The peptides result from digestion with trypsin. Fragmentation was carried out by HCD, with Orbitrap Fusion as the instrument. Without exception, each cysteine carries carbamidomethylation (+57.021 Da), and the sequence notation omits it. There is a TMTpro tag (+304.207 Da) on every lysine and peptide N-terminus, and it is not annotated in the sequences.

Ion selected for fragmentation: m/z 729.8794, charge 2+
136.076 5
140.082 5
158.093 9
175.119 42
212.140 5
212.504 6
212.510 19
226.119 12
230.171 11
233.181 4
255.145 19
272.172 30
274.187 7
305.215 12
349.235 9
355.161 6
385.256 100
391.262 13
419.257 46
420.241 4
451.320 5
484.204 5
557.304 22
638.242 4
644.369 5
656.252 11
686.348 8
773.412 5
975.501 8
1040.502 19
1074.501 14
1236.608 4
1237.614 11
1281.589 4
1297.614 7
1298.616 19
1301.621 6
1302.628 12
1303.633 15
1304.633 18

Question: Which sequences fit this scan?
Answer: NPQEEGDIPR (prob. 0.99)

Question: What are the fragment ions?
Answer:
ion	m/z
y1-NH3	158.093
y1	175.119
internal PQ	226.119
y2-NH3	255.145
y2	272.172
intact tag	305.215
internal PQE	355.161
y3	385.256
a1	391.262
b1	419.257
internal PQEE	484.204
y5	557.304
b3	644.369
internal PQEEGD	656.252
y6	686.348
b4	773.412
y9	1040.502
b7	1074.501

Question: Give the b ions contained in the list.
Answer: b1, b3, b4 and b7.

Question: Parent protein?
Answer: Protein phosphatase 1, regulatory subunit 3F (Ppp1r3f, A0A8I6AHW4), residues 387 to 396; the same sequence is also encoded elsewhere (other genes: 1).